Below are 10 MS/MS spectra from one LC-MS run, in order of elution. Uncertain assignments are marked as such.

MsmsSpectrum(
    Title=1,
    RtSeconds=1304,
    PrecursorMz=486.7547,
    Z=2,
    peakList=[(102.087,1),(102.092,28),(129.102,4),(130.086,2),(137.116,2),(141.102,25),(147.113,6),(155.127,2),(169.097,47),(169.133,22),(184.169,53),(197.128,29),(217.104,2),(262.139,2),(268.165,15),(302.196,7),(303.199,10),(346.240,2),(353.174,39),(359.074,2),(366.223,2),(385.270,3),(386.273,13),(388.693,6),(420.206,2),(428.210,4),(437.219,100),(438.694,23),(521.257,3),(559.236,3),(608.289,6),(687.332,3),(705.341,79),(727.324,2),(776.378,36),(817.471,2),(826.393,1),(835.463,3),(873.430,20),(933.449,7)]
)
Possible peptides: {"VPAPSTSADK": "confident"}
Mass error: +2.5 ppm | Share of listed intensity explained: 73% | From protein: Nuclear autoantigenic sperm protein (NASP, P49321)
What each peak is: y1 = 147.113, y2 = 262.139, y4 = 420.206, y5 = 521.257, y6 = 608.289, y7 = 705.341, y7^2 = 353.174, y8 = 776.378, y8^2 = 388.693, y9 = 873.430, y9^2 = 437.219, b2 = 197.128, b3 = 268.165, b9 = 826.393, y1-H2O = 129.102, y1-NH3 = 130.086, y7-H2O = 687.332, y9-H2O^2 = 428.210, a2 = 169.133, internal-PA-CO = 141.102, internal-PA = 169.097, internal-PSTSAD = 559.236

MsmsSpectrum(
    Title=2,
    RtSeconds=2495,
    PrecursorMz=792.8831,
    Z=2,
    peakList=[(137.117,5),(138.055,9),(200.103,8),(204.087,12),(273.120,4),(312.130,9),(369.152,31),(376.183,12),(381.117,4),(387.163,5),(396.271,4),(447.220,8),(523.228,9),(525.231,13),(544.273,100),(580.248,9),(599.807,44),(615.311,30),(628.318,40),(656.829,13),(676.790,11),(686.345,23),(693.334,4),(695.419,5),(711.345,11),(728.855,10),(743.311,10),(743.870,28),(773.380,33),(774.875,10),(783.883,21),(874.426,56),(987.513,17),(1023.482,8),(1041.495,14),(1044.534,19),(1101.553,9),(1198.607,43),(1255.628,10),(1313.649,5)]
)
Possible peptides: {"GAGSGGPGGLTSAAPAGGDK": "confident"}
Mass error: -1.5 ppm | Share of listed intensity explained: 83% | From protein: Y-box-binding protein 1 (YBX1, P67809)
What each peak is: y4 = 376.183, y5 = 447.220, y6 = 544.273, y7 = 615.311, y8 = 686.345, y9 = 773.380, y10 = 874.426, y11 = 987.513, y12 = 1044.534, y13 = 1101.553, y14 = 1198.607, y14^2 = 599.807, y15 = 1255.628, y15^2 = 628.318, y16^2 = 656.829, y18^2 = 728.855, b4 = 273.120, b6 = 387.163, b10 = 711.345, b14 = 1041.495, b5-H2O = 312.130, b6-H2O = 369.152, b8-H2O = 523.228, b9-H2O = 580.248, b10-H2O = 693.334, b14-H2O = 1023.482, precursor-H2O^2 = 783.883

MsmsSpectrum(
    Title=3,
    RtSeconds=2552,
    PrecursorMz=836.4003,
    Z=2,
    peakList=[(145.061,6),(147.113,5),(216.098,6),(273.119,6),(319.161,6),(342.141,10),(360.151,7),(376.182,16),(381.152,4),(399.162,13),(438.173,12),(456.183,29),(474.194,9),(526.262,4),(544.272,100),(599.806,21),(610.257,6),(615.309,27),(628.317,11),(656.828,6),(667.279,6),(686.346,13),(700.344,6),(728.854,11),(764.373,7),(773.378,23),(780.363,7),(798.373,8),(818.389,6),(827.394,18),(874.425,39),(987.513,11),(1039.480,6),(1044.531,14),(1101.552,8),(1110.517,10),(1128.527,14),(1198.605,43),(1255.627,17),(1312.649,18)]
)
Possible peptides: {"SGAGSGGPGGLTSAAPAGGDK": "confident"}
Mass error: +0.0 ppm | Share of listed intensity explained: 96% | From protein: Y-box-binding protein 1 (YBX1, P67809)
What each peak is: y1 = 147.113, y3 = 319.161, y4 = 376.182, y6 = 544.272, y7 = 615.309, y8 = 686.346, y9 = 773.378, y10 = 874.425, y11 = 987.513, y12 = 1044.531, y13 = 1101.552, y14 = 1198.605, y14^2 = 599.806, y15 = 1255.627, y15^2 = 628.317, y16 = 1312.649, y16^2 = 656.828, y17^2 = 700.344, y18^2 = 728.854, y19^2 = 764.373, b2 = 145.061, b3 = 216.098, b4 = 273.119, b5 = 360.151, b7 = 474.194, b11 = 798.373, b15 = 1128.527, y6-H2O = 526.262, b5-H2O = 342.141, b6-H2O = 399.162, b7-H2O = 456.183, b9-H2O = 610.257, b10-H2O = 667.279, b11-H2O = 780.363, b14-H2O = 1039.480, b15-H2O = 1110.517, precursor-H2O^2 = 827.394

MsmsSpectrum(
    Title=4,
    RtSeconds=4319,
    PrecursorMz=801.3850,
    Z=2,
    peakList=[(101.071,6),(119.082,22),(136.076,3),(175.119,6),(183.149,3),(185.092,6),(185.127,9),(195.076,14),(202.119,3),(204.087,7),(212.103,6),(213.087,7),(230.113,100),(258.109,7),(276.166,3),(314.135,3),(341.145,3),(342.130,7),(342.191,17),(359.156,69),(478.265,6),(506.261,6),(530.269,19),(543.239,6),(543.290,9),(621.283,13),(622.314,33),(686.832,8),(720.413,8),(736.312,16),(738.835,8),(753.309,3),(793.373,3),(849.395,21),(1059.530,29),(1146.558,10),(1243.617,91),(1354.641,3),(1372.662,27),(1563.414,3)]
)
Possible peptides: {"TQEPSPILDSEETR": "confident"}
Mass error: -1.6 ppm | Share of listed intensity explained: 80% | From protein: Drebrin (DBN1, Q16643)
What each peak is: y1 = 175.119, y2 = 276.166, y5 = 621.283, y6 = 736.312, y7 = 849.395, y9 = 1059.530, y9^2 = 530.269, y10 = 1146.558, y11 = 1243.617, y11^2 = 622.314, y12 = 1372.662, y12^2 = 686.832, b2 = 230.113, b3 = 359.156, b5 = 543.239, y12-H2O = 1354.641, b2-H2O = 212.103, b2-NH3 = 213.087, b3-H2O = 341.145, b3-NH3 = 342.130, a2 = 202.119, internal-PS = 185.092, internal-QE = 258.109, internal-EPS = 314.135, Q immonium = 101.071

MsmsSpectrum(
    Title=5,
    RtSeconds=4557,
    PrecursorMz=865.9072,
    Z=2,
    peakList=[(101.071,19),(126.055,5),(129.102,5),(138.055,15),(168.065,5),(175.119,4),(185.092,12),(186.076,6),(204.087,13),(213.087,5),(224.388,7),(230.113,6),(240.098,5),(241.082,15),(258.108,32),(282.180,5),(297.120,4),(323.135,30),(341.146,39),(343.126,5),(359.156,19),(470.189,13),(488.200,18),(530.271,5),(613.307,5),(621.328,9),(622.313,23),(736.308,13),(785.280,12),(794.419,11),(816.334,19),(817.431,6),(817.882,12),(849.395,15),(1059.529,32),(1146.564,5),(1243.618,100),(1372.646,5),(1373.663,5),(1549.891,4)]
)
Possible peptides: {"ETQEPSPILDSEETR": "confident"}
Mass error: -0.5 ppm | Share of listed intensity explained: 66% | From protein: Drebrin (DBN1, Q16643)
What each peak is: y1 = 175.119, y6 = 736.308, y7 = 849.395, y9 = 1059.529, y9^2 = 530.271, y10 = 1146.564, y11 = 1243.618, y11^2 = 622.313, y12 = 1372.646, b3 = 359.156, b4 = 488.200, y11-H2O^2 = 613.307, b2-H2O = 213.087, b3-H2O = 341.146, b4-H2O = 470.189, internal-PS = 185.092, internal-TQ = 230.113, internal-QE-H2O = 240.098, internal-QE = 258.108, Q immonium = 101.071

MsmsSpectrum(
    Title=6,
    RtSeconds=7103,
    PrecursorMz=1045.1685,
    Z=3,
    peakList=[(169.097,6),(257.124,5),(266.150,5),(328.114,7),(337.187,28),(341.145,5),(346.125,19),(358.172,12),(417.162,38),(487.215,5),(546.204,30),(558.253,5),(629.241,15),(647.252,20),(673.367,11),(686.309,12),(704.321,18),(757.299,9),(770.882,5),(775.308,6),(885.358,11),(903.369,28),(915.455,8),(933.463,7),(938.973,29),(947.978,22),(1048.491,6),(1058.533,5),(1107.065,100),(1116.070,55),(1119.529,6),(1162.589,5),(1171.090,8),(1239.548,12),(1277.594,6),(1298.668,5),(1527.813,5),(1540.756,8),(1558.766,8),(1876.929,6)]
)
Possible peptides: {"(ac)-SSEAETQQPPAAPPAAPALSAADTKPGTTGSGAG": "probable"}
Mass error: -0.3 ppm | Share of listed intensity explained: 94% | From protein: Y-box-binding protein 1 (YBX1, P67809)
What each peak is: y9 = 704.321, y11 = 933.463, y12 = 1048.491, y13 = 1119.529, y15 = 1277.594, y18 = 1558.766, y22^2 = 947.978, y26^2 = 1116.070, b3 = 346.125, b4 = 417.162, b5 = 546.204, b6 = 647.252, b7 = 775.308, b8 = 903.369, b12 = 1239.548, y9-H2O = 686.309, y11-H2O = 915.455, y18-H2O = 1540.756, y18-H2O^2 = 770.882, y22-H2O = 1876.929, y22-H2O^2 = 938.973, y25-H2O^2 = 1058.533, y26-H2O^2 = 1107.065, y27-H2O^2 = 1171.090, b3-H2O = 328.114, b6-H2O = 629.241, b7-H2O = 757.299, b8-H2O = 885.358, internal-PA = 169.097, internal-QQ = 257.124, internal-PPA = 266.150, internal-PPAA = 337.187, internal-TQQ = 358.172, internal-ETQQ = 487.215

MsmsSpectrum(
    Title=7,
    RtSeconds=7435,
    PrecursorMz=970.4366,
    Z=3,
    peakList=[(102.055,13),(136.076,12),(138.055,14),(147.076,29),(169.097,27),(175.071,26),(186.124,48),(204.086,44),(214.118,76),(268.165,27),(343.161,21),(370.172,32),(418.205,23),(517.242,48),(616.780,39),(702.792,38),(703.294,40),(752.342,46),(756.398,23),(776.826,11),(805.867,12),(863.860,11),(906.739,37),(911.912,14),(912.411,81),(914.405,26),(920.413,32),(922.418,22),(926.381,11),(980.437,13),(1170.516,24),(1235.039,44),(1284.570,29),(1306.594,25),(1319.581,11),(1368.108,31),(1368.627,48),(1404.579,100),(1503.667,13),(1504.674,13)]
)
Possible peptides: {"SSPAVENEHPQETPESNNSVYTSFMK": "possible"}
What each peak is: y23^2 = 1319.581, y24^2 = 1368.108, y24^3 = 912.411, b2 = 175.071, b4 = 343.161, b14 = 1503.667, b14^2 = 752.342, y16-H2O^2 = 922.418, a2 = 147.076, E immonium = 102.055, Y immonium = 136.076, b14 iso1 = 1504.674

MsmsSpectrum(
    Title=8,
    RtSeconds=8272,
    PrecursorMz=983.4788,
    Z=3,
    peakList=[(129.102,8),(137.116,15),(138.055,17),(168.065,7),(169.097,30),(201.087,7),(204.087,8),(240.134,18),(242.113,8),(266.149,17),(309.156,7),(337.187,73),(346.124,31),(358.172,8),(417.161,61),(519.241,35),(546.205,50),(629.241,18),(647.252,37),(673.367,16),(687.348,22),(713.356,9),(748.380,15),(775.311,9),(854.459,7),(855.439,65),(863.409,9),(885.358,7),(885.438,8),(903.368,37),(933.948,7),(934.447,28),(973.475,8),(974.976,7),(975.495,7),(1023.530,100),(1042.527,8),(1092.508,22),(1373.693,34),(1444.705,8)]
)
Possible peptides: {"(ac)-SSEAETQQPPAAPPAAPALSAADTKPGTTGS": "probable"}
Mass error: +3.3 ppm | Share of listed intensity explained: 82% | From protein: Y-box-binding protein 1 (YBX1, P67809)
What each peak is: y6 = 519.241, y8 = 748.380, y9 = 863.409, y10 = 934.447, y12 = 1092.508, y15 = 1373.693, y15^2 = 687.348, y19^2 = 855.439, y23^2 = 1023.530, b3 = 346.124, b4 = 417.161, b5 = 546.205, b6 = 647.252, b7 = 775.311, b8 = 903.368, b6-H2O = 629.241, b8-H2O = 885.358, internal-PA = 169.097, internal-EA = 201.087, internal-PAA = 240.134, internal-PPA = 266.149, internal-PPAA = 337.187, internal-TQQ = 358.172

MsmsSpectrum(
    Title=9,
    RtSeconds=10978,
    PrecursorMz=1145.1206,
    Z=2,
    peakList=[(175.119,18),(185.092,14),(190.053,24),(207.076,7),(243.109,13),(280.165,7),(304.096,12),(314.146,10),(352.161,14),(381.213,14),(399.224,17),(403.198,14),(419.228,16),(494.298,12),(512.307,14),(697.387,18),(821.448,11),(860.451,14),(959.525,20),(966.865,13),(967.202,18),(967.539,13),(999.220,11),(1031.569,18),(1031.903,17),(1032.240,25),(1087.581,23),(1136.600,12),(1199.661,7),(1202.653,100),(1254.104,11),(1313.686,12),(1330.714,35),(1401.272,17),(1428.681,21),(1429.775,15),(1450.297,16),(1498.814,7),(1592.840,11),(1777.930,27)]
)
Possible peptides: {"PSITLGQYVQPQGVSVVDFVR": "probable"}
Mass error: +4.4 ppm | Share of listed intensity explained: 56% | From protein: Elongation factor Ts, mitochondrial (TSFM, P43897)
What each peak is: y1 = 175.119, y7 = 821.448, y11 = 1202.653, y12 = 1330.714, y13 = 1429.775, y14 = 1592.840, y16 = 1777.930, b2 = 185.092, b4 = 399.224, b5 = 512.307, b7 = 697.387, b8 = 860.451, b9 = 959.525, b10 = 1087.581, y12-NH3 = 1313.686, b3-H2O = 280.165, b4-H2O = 381.213, b5-H2O = 494.298, precursor-NH3^2 = 1136.600

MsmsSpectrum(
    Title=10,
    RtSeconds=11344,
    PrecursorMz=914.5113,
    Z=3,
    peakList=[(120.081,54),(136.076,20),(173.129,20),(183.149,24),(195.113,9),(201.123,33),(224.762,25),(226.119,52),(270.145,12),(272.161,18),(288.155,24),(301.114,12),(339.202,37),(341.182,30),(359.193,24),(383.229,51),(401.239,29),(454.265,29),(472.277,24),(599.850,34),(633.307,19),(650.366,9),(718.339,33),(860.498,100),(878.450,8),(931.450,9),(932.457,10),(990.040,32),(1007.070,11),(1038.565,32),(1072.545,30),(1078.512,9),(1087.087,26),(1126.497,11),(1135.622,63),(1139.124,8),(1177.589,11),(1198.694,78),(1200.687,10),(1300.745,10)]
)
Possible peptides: {"SISIAPPPPPM(ox)PQLTPQIPLTGFVAR": "probable"}
Mass error: +4.9 ppm | Share of listed intensity explained: 64% | From protein: Abl interactor 1 (ABI1, Q8IZP0)
What each peak is: y6 = 650.366, y11 = 1198.694, y11^2 = 599.850, y18^2 = 990.040, y19^2 = 1038.565, y20^2 = 1087.087, y21^2 = 1135.622, b2 = 201.123, b3 = 288.155, b4 = 401.239, b5 = 472.277, b3-H2O = 270.145, b4-H2O = 383.229, b5-H2O = 454.265, a2 = 173.129, internal-PP = 195.113, internal-PQ = 226.119, internal-SIA = 272.161, internal-PQL = 339.202, internal-PPPPPM(ox) = 633.307, F immonium = 120.081

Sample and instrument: The sample analysed here came from Homo sapiens. Sample details: material: cells; strain: 143B.TK- and its rho0 derivative (mixed); method: SILAC labelling, Q Exactive; silac mix: rho0 cells versus parental 143B.TK- cells. For these spectra the fragmentation method was HCD.